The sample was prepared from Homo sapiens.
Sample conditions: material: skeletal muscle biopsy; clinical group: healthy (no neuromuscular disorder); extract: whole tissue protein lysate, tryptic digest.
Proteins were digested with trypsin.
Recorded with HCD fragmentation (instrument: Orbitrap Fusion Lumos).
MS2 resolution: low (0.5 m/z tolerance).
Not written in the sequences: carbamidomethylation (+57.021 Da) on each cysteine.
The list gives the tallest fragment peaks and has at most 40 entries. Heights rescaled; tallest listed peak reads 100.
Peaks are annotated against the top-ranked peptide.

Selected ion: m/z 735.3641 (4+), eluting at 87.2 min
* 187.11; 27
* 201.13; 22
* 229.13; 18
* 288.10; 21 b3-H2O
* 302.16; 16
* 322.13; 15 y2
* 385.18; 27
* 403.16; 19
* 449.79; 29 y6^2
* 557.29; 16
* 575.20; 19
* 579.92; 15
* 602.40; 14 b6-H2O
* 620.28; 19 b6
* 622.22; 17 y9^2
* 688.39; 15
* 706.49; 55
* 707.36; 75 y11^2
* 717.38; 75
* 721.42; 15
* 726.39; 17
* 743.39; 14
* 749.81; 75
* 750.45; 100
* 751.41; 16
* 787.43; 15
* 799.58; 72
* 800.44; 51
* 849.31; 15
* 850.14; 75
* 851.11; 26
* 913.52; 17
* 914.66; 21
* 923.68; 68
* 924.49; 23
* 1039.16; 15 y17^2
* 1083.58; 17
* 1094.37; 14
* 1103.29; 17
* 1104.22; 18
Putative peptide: ASFTNVIETQFTVSGLTEDQRYEFR 0.90
PTMs: none
Elemental formula: C130H196N34O44
Precursor error: +4.4 ppm
Cleavages seen: 6 of 24
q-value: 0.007
Source protein: Titin (TTN, Q8WZ42)
Protein's organism: Homo sapiens
Observed mass: 2937.427 Da